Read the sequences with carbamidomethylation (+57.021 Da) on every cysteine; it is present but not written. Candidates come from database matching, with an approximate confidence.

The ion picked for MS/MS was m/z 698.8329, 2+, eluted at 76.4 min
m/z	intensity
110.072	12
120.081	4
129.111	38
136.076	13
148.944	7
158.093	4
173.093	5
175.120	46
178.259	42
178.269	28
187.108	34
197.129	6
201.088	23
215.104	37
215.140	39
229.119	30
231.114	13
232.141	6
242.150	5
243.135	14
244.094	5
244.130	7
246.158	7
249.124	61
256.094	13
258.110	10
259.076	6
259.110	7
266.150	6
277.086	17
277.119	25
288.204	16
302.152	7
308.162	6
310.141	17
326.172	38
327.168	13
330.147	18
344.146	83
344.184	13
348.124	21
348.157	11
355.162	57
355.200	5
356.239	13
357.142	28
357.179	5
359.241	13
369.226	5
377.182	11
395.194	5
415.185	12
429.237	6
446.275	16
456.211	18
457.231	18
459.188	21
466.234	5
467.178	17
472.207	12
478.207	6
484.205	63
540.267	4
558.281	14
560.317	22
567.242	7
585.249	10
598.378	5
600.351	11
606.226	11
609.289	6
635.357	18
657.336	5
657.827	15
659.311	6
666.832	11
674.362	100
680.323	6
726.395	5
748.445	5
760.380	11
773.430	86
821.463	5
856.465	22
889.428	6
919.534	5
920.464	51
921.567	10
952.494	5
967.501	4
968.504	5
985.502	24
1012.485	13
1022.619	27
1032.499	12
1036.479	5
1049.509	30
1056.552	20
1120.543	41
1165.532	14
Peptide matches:
1. EFAEM(+15.99)VNNSALR: 0.99
Mods: oxidation on M5 | Chemical formula: C58H93N17O21S | Theoretical neutral mass: 1395.6453 Da | Bonds covered: 10 of 11 | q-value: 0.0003 | Protein match: Glutamate synthase [NADPH] large chain (gltB, Q2K4B4) | Protein positions: 869-880 | Species: Rhizobium etli
Peaks accounted for: y1 175.120, y2 288.204, y3 359.241, y4 446.275, y5 560.317, y6 674.362, y7 773.430, y8 920.464, y9 1049.509, y10 1120.543, b2 277.119, b3 348.157, y1-NH3 158.093, y6-NH3 657.336, y8-CH4SO 856.465, y10-CH4SO 1056.552, b2-H2O 259.110, b3-H2O 330.147, b4-H2O 459.188, b5-H2O 606.226, b6-CH4SO 659.311, a2 249.124, precursor-CH4SO 2+ 666.832, int AEM(+15.99) 348.124, imm(F) 120.081

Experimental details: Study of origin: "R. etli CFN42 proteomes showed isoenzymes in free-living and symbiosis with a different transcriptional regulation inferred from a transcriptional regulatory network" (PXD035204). Organism: Rhizobium etli CFN 42. Recorded for this sample: strain: CFN42; material: bacteroids from root nodules; setting: symbiosis with Phaseolus vulgaris; time: 18 days post-inoculation. The protease used was trypsin. The peptide ions were fragmented by HCD; the mass spectrometer was LTQ.